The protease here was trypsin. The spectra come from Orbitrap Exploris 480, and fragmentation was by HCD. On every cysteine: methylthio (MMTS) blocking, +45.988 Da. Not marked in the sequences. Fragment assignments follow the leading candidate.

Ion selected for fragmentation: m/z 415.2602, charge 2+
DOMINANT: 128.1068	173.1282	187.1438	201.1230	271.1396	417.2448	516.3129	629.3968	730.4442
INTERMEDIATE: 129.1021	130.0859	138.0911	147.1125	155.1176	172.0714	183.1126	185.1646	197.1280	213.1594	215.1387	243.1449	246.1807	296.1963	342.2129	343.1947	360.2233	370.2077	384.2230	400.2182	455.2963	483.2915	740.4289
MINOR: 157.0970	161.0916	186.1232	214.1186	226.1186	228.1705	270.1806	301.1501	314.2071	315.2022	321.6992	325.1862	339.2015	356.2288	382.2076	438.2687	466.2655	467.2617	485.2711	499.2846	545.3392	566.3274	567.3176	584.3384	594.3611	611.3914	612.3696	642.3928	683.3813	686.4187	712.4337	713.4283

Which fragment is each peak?
147.1125 [y1+ +K], 246.1807 [y2+ +V], 360.2233 [y3+ +N], 417.2448 [y4+ +G], 516.3129 [y5+ +V], 629.3968 [y6+ +I], 315.2022 [y6++], 730.4442 [y7+ +T], 201.1230 [b2+ +VT], 314.2071 [b3+ +I], 584.3384 [b6+ +VGN], 129.1021 [y1-H2O+], 130.0859 [y1-NH3+], 228.1705 [y2-H2O+], 342.2129 [y3-H2O+], 343.1947 [y3-NH3+], 400.2182 [y4-NH3+], 499.2846 [y5-NH3+], 612.3696 [y6-NH3+], 712.4337 [y7-H2O+], 183.1126 [b2-H2O+], 296.1963 [b3-H2O+], 566.3274 [b6-H2O+], 567.3176 [b6-NH3+], 173.1282 [a2+], 157.0970 [internal VG], 172.0714 [internal GN], 185.1646 [internal IV-CO], 186.1232 [internal NV-CO], 187.1438 [internal TI-CO], 197.1280 [internal TI-H2O], 213.1594 [internal IV], 214.1186 [internal NV], 215.1387 [internal TI], 270.1806 [internal IVG], 271.1396 [internal VGN], 370.2077 [internal VGNV], 384.2230 [internal IVGN]

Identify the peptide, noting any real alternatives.
VTIVGNVK (confidence 99%)

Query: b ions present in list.
b2, b3 and b6.

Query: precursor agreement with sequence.
Expected m/z 415.2607; deviation -1.3 ppm.